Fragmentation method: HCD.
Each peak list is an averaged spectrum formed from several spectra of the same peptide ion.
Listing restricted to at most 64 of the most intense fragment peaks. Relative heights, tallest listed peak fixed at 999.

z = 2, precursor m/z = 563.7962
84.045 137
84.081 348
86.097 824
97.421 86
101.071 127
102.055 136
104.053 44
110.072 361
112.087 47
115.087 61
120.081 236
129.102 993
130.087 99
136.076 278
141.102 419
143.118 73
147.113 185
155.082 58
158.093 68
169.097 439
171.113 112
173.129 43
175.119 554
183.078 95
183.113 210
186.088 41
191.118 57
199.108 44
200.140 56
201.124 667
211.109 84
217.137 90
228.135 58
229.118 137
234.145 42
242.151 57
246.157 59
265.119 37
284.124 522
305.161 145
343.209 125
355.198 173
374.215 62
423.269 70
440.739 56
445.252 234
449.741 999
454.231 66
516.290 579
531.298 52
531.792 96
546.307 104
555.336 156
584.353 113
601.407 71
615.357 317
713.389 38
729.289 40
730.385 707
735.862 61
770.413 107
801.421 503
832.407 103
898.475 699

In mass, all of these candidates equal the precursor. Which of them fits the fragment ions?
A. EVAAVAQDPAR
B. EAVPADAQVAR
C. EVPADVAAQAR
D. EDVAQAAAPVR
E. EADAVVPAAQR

C = EVPADVAAQAR. A count of matched b and y ions gives 6 for A, 3 for B, 11 for C, 2 for D and 3 for E.

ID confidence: 99%
Assignments:
| m/z | ion |
|---|---|
| 84.05 | immonium E-H2O |
| 101.07 | immonium Q |
| 102.06 | a1 |
| 112.09 | immonium R-NH3 |
| 141.10 | PA-CO internal |
| 143.12 | VA-CO internal |
| 158.09 | y1-NH3 |
| 169.10 | PA internal |
| 171.11 | VA internal |
| 175.12 | y1 |
| 201.12 | a2 |
| 211.11 | b2-H2O |
| 229.12 | b2 |
| 242.15 | VAA internal |
| 246.16 | y2 |
| 284.12 | PAD internal |
| 374.22 | y3 |
| 440.74 | y9-H2O²⁺ |
| 445.25 | y4 |
| 449.74 | y9²⁺ |
| 454.23 | PADVA internal |
| 516.29 | y5 |
| 615.36 | y6 |
| 730.39 | y7 |
| 801.42 | y8 |
| 898.48 | y9 |